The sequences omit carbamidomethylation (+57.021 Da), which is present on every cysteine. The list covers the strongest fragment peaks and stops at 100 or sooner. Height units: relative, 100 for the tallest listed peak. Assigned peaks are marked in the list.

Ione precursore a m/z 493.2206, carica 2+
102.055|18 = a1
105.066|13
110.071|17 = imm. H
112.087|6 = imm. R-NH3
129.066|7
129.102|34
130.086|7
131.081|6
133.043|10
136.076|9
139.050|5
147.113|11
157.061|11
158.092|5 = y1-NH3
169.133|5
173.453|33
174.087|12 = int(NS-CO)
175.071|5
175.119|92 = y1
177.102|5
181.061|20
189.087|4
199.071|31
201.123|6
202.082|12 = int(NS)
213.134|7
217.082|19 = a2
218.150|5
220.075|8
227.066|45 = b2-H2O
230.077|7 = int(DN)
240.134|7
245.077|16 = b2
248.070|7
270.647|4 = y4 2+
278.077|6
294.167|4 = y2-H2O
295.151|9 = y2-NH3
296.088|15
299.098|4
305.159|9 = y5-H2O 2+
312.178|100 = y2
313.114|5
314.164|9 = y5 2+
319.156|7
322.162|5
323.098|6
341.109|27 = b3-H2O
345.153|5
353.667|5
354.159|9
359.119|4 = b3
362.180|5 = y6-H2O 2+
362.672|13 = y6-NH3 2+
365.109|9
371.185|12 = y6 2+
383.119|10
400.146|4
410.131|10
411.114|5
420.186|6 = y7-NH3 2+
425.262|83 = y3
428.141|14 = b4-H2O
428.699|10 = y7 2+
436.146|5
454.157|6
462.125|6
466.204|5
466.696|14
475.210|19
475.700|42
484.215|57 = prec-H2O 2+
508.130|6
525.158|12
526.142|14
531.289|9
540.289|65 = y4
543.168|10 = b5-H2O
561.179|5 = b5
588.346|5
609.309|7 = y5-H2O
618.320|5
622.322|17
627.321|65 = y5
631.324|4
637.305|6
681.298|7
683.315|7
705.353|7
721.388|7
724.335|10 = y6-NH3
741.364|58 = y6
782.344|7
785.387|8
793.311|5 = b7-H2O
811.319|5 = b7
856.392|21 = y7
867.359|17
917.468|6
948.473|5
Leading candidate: EDNSDIHR (confidence 99%)
Modifications: none
Bond coverage: 7 of 7
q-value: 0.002
Stretches of unproven order: none

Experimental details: The study covers Sulfurospirillum multivorans and Sulfurospirillum cavolei NBRC 109482. Sample conditions: material: cells; extract: crude extract, short SDS gel cleanup. Cleavage enzyme: trypsin. Spectra from Orbitrap Fusion, fragmentation method HCD.